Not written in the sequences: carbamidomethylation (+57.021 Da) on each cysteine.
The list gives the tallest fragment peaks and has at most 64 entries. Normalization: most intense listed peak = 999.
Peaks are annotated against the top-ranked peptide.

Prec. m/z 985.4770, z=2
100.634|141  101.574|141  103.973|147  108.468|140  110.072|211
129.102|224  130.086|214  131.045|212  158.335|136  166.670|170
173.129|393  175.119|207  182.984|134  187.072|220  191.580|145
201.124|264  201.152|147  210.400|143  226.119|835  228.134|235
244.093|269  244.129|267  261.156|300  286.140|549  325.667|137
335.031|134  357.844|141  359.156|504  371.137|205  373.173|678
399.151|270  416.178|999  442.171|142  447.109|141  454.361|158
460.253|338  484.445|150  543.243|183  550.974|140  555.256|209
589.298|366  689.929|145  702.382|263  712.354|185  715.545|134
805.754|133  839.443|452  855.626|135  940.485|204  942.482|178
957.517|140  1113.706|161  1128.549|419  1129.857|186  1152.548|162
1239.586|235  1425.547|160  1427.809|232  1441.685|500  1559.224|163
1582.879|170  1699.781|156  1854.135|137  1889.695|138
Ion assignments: 261.156: y2, 460.253: y4, 589.298: y5, 702.382: y6, 839.443: y7, 940.485: y8, 1128.549: y10, 1441.685: y13, 131.045: b1, 244.129: b2, 359.156: b3, 416.178: b4, 129.102: y1-H2O, 130.086: y1-NH3, 1239.586: y11-NH3, 226.119: b2-H2O, 228.134: int IN, 286.140: int IDG, 110.072: Imm-H
Candidate: [Carbamyl]-SIDGINAQGMTHLEAQNK (99%)
PTMs: carbamylation on the N-terminus; Cleavages seen: 12 of 17; Taxon: Homo sapiens; Order not fixed by the main ion series: N6-Q8, G9-M10, A15-Q16, N17-K18

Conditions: The biological source of the sample is Homo sapiens. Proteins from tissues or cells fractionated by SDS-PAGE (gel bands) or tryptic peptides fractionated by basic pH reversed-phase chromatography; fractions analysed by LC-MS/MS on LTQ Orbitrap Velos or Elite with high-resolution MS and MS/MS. Conditions of this sample: clinical group: histologically normal; time: adult; material: esophagus; extract: basic reversed-phase peptide fractionation; method: basic reversed-phase fractionation, LTQ Orbitrap Velos; fraction: 02. Ions fragmented via HCD.